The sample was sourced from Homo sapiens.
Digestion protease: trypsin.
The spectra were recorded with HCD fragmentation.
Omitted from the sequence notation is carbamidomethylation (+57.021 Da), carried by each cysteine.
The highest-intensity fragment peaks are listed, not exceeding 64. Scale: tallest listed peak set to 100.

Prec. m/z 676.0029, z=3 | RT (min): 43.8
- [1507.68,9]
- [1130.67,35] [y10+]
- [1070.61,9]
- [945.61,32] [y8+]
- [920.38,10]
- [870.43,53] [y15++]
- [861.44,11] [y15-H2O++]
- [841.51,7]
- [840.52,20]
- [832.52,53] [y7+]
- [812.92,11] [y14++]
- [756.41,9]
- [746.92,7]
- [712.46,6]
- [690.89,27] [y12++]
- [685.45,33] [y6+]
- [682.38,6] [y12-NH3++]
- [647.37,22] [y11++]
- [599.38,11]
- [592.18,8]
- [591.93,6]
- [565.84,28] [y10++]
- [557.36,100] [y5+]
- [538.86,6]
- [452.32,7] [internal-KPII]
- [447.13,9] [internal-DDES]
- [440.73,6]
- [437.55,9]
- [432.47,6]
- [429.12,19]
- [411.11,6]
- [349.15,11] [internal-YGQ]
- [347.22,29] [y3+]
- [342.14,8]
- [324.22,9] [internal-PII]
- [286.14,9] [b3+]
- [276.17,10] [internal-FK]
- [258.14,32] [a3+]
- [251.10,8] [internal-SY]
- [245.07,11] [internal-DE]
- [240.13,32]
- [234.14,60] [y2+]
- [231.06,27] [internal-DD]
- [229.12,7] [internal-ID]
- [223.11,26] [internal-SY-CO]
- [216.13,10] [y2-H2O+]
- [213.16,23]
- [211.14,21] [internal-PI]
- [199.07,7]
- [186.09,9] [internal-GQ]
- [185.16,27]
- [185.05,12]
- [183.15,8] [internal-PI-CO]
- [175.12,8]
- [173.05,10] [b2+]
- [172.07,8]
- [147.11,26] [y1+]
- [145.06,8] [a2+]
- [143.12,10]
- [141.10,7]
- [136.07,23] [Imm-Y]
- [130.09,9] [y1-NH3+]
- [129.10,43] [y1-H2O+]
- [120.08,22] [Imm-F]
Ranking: {"DGIDDESYGQIFKPIISK via the M+1 peak": "90%"}
Chemical formula: C91H141N21O31
From protein: Histone deacetylase 2 (HDAC2, Q92769)
Location: 231-248
Species: Homo sapiens